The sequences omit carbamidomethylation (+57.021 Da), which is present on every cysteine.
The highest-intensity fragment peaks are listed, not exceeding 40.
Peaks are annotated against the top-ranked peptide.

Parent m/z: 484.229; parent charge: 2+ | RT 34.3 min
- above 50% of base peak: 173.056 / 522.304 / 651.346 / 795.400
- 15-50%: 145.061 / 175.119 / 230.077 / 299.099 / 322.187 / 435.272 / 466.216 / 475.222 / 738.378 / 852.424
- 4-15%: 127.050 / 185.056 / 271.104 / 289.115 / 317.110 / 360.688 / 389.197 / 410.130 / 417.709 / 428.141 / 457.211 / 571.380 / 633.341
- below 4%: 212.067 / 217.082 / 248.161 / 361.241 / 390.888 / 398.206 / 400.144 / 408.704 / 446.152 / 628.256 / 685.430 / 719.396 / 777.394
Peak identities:
522.304: y4
651.346: y5
795.400: y7
173.056: b2
738.378: y6
322.187: y2
475.222: parent-18^2+
435.272: y3
145.061: a2
852.424: y8
175.119: y1
230.077: b3
299.099: b4-18
317.110: b4
633.341: y5-18
360.688: y6-18^2+
428.141: b5-18
289.115: a4
417.709: y8-18^2+
389.197: y7-18^2+
777.394: y7-18
212.067: b3-18
628.256: b7-18
446.152: b5
217.082: internal SE
398.206: y7^2+
First choice: N(+0.98)GGSESLFR
Conf.: 99%
Elemental formula: C40H62N12O16 | Calculated mass: 966.4407 Da | Bonds covered: 8 of 8

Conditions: The biological source of the sample is Homo sapiens. The protein sample was treated with trypsin for digestion. Note that fragmentation was by HCD.